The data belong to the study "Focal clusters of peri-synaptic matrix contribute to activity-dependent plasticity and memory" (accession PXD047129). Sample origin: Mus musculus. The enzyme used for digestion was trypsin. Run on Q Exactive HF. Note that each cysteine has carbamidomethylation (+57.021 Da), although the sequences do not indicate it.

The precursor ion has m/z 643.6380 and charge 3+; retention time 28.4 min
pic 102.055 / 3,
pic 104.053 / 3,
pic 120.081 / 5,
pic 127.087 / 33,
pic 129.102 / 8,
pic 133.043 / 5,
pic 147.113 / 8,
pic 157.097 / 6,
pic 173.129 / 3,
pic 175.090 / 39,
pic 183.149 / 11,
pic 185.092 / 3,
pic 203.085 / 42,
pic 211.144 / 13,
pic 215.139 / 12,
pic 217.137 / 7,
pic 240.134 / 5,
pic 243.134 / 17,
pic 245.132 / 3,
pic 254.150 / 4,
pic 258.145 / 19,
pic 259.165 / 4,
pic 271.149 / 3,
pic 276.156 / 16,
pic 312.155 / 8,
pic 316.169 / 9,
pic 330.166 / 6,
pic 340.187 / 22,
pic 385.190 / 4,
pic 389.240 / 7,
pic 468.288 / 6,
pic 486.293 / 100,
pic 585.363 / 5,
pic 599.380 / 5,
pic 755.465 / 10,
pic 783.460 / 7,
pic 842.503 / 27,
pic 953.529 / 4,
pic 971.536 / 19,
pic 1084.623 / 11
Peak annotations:
ion	m/z
y1	147.11
y3	389.24
y5	599.38
y7	783.46
b2	185.09
y1-H2O	129.10
a2	157.10
a3	254.15
Imm-E	102.06
Imm-M	104.05
Imm-C(cam)	133.04
Call: SPPEMLESDCPSPLELK (favoured) or SPPEMLESDCPSPLLEK (outside chance)
Neutral mass: 1927.892 Da